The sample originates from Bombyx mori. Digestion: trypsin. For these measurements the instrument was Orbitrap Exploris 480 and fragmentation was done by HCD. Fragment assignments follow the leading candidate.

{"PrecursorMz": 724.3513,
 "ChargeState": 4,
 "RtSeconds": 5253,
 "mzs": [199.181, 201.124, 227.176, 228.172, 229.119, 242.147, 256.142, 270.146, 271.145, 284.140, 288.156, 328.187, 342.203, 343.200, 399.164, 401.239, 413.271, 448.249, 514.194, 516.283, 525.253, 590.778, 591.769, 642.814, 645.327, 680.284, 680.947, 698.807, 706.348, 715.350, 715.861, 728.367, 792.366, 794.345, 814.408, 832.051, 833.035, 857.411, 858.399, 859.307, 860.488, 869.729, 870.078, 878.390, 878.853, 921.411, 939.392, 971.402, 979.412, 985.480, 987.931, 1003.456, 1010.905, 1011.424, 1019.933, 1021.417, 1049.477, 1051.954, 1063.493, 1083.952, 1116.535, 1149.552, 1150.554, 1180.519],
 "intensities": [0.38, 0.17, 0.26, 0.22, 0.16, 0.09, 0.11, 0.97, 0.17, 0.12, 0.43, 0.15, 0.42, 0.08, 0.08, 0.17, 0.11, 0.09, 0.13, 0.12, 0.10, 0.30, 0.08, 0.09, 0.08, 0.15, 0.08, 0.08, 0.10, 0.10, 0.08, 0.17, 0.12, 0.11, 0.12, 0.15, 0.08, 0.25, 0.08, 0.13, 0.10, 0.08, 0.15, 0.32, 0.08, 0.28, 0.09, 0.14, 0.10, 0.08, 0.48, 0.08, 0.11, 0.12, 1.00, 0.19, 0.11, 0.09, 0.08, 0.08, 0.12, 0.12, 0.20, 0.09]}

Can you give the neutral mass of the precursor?
M = (m/z − 1.00728) × 4 = 2893.376 Da.

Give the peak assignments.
{"516.283": "y4", "645.327": "y5", "792.366": "y6", "921.411": "y7", "525.253": "y8^2", "590.778": "y9^2", "698.807": "y11^2", "971.402": "y15^2", "1019.933": "y16^2", "680.284": "y16^3", "794.345": "y19^3", "832.051": "y20^3", "869.729": "y21^3", "288.156": "b3", "401.239": "b4", "728.367": "y6-CH4SO", "857.411": "y7-CH4SO", "987.931": "y16-CH4SO^2", "1010.905": "y16-H2O^2", "1011.424": "y16-NH3^2", "270.146": "b3-H2O", "1116.535": "b19-H2O^2", "199.181": "internal-IL-CO", "201.124": "internal-SI", "227.176": "internal-IL", "228.172": "internal-VK", "229.119": "internal-LD", "256.142": "internal-PW-CO", "284.140": "internal-PW", "328.187": "internal-LDV", "342.203": "internal-LLD", "343.200": "internal-DVK", "399.164": "internal-PWD", "514.194": "internal-PWDD"}

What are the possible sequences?
SSILLDVKPWDDETDMKEM[+15.9949]ENQVR
Posterior probability: 0.90
Not ruled out: none

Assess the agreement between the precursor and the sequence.
Calculation gives m/z 724.3441, hence an error of +9.9 ppm.

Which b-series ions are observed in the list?
b3 and b4.

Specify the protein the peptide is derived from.
Elongation factor 1-beta' (P29522), residues 137 to 160.

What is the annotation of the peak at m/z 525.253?
The ion y8^2 accounts for m/z 525.253: the last 8 residues (KEMENQVR), charge 2+.